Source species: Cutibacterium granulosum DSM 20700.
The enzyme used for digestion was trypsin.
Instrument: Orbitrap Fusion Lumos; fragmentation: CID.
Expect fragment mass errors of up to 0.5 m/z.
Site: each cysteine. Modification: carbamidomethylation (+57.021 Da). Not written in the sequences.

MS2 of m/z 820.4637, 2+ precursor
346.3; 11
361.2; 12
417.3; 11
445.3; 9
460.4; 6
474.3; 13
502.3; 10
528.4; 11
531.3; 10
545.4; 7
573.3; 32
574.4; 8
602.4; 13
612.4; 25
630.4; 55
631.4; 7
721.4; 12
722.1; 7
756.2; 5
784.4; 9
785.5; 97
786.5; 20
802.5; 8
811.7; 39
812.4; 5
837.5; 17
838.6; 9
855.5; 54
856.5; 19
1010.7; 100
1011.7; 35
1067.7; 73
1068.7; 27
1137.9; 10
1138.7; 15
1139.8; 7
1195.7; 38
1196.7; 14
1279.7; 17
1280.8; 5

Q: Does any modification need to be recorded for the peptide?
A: None.

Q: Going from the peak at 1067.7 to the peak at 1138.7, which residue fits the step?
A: The difference is 71.0, which corresponds to alanine (A), residue mass 71.0.

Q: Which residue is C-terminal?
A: Arginine, symbol R.

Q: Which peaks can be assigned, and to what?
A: b3 346.3; y3 361.2; a4 417.3; b4 445.3; y4 460.4; a5 474.3; b5 502.3; a6 545.4; y5 or b6 573.3; a7 602.4; b7-H2O 612.4; b7 630.4; b7 isotope 631.4; y15++ 721.4; b9 784.4; y7 785.5; y7 isotope 786.5; parent-H2O++ 811.7; b10-H2O 837.5; b10-H2O isotope 838.6; b10 855.5; y10 1010.7; y10 isotope 1011.7; y11 1067.7; y11 isotope 1068.7; y12 1138.7; y12 isotope 1139.8; y13 1195.7; y13 isotope 1196.7; b14 1279.7; b14 isotope 1280.8

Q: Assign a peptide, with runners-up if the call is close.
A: VVFVGAGPGAPDLVSVR 0.99

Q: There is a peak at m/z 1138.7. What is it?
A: The ion observed at m/z 1138.7 is y12. It represents the last 12 residues (AGPGAPDLVSVR), charge 1+.

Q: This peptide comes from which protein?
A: Tetrapyrrole methylase, putative precorrin-3 methylase, CbiF (H641_08797, U1GEG9), residues 80 to 96.

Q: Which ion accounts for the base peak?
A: Assignment for m/z 1010.7: y10, i.e. the last 10 residues (PGAPDLVSVR), charge 1+.